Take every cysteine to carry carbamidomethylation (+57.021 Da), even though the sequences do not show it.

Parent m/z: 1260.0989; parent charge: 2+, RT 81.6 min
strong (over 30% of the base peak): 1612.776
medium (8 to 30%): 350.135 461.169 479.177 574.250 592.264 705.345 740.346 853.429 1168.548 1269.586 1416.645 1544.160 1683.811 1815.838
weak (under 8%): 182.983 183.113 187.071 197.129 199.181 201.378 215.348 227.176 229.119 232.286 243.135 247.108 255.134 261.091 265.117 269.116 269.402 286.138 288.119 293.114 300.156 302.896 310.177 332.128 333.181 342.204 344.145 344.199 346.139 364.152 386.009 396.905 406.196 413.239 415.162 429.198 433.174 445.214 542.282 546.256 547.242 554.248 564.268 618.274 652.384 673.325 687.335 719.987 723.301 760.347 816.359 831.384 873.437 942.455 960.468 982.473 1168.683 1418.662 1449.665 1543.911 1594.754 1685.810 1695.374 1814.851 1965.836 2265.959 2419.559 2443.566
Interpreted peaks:
- 310.177: y2 +YK
- 554.248: y4 +DE
- 740.346: y6 +SV
- 853.429: y7 +L
- 982.473: y8 +E
- 1168.548: y10 +GE
- 1269.586: y11 +T
- 1416.645: y12 +F
- 1612.776: y14 +PV
- 1683.811: y15 +A
- 1814.851: y16 +M
- 293.114: b2 +EY
- 364.152: b3 +A
- 479.177: b4 +D
- 592.264: b5 +L
- 705.345: b6 +L
- 1594.754: y14-H2O
- 346.139: b3-H2O
- 461.169: b4-H2O
- 574.250: b5-H2O
- 687.335: b6-H2O
- 265.117: a2
- 564.268: a5
- 187.071: internal-AD
- 197.129: internal-PV
- 199.181: internal-LL-CO
- 227.176: internal-LL
- 229.119: internal-DL
- 243.135: internal-EL
- 288.119: internal-TGE
- 300.156: internal-ADL
- 342.204: internal-DLL
- 344.145: internal-VDE
- 344.199: internal-PVF
- 350.135: internal-YAD
- 413.239: internal-ADLL
- 429.198: internal-GEEL
ID: EYADLLMAPVFTGEELSVDEYK 0.99
Modifications: none
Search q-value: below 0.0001
From protein: Lipoprotein (FUT82_06000, A0A0B7GR82)
Residues: 141-162
Precursor neutral mass: 2518.183 Da

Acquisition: Sample details: organism: Treponema phagedenis; material: cell pellet. Peptides were produced with trypsin as the protease. The mass spectrometer was Q Exactive.